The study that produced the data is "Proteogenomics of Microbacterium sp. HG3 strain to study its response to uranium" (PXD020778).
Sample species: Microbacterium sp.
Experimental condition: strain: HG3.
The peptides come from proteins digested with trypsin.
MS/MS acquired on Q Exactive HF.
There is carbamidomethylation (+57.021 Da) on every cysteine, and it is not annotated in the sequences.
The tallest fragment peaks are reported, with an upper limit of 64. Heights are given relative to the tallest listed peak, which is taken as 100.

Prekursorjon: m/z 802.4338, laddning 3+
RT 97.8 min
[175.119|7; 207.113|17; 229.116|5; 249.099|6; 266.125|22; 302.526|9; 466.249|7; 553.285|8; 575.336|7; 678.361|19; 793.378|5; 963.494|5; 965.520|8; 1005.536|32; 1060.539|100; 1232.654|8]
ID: HQPVITTLDINLPGIDGFEVAR (confidence 90%)
Modified residues: none; Molecular formula: C108H173N29O33; Calculated monoisotopic mass: 2404.2751 Da; Bonds covered: 9 of 21; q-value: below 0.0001; Precursor neutral mass: 2404.280 Da; Order not fixed by the main ion series: H1-Q2, P3-I5, T6-D9, I10-N11, G14-I15, G17-A21
Ion assignments:
[175.119|7 y1; 207.113|17 unassigned; 229.116|5 int. LD; 249.099|6 b2-NH3; 266.125|22 b2; 302.526|9 unassigned; 466.249|7 unassigned; 553.285|8 unassigned; 575.336|7 b5; 678.361|19 y6; 793.378|5 y7; 963.494|5 y9; 965.520|8 unassigned; 1005.536|32 b9; 1060.539|100 y10; 1232.654|8 b11]